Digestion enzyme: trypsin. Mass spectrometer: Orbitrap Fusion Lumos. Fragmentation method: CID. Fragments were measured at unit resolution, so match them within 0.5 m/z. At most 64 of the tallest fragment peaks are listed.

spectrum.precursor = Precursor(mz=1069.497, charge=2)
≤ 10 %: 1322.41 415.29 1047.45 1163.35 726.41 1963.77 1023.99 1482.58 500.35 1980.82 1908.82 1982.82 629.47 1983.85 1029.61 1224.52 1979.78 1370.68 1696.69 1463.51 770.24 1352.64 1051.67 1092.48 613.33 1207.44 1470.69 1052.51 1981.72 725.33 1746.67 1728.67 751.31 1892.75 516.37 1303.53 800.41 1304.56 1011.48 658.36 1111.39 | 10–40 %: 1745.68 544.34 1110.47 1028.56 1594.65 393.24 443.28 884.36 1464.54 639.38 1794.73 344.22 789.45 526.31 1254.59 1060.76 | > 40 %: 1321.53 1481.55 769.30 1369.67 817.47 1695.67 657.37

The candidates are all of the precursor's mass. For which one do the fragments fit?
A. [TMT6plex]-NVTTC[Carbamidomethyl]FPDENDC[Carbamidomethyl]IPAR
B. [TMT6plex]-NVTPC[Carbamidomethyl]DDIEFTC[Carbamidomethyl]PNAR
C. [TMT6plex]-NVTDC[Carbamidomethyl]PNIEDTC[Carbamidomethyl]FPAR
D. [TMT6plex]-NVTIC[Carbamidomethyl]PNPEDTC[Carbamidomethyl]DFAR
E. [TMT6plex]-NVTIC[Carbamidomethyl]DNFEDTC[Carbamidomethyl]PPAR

Best fit: D

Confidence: 99%
Ions assigned: 393.24 = y3+ +FAR; 769.30 = y6+ +TC[Carbamidomethyl]D; 884.36 = y7+ +D; 1110.47 = y9+ +PE; 1224.52 = y10+ +N; 1321.53 = y11+ +P; 1481.55 = y12+ +C[Carbamidomethyl]; 1594.65 = y13+ +I; 1695.67 = y14+ +T; 1794.73 = y15+ +V; 344.22 = b1+ +[TMT6plex]-N; 443.28 = b2+ +V; 544.34 = b3+ +T; 657.37 = b4+ +I; 817.47 = b5+ +C[Carbamidomethyl]; 1028.56 = b7+ +PN; 1254.59 = b9+ +PE; 1369.67 = b10+ +D; 1470.69 = b11+ +T; 1745.68 = b13+ +C[Carbamidomethyl]D; 1892.75 = b14+ +F; 1963.77 = b15+ +A; 751.31 = y6-H2O+; 1092.48 = y9-H2O+; 1207.44 = y10-NH3+; 1303.53 = y11-H2O+; 1463.51 = y12-H2O+; 1464.54 = y12-NH3+; 526.31 = b3-H2O+; 639.38 = b4-H2O+; 800.41 = b5-NH3+; 1011.48 = b7-NH3+; 1352.64 = b10-NH3+; 1728.67 = b13-NH3+; 415.29 = a2+; 516.37 = a3+; 629.47 = a4+; 789.45 = a5+; 1060.76 = parent-H2O++; 658.36 = b4+ M+1; 770.24 = y6+ M+1; 1029.61 = b7+ M+1; 1111.39 = y9+ M+1; 1322.41 = y11+ M+1; 1370.68 = b10+ M+1; 1482.58 = y12+ M+1; 1696.69 = y14+ M+1; 1746.67 = b13+ M+1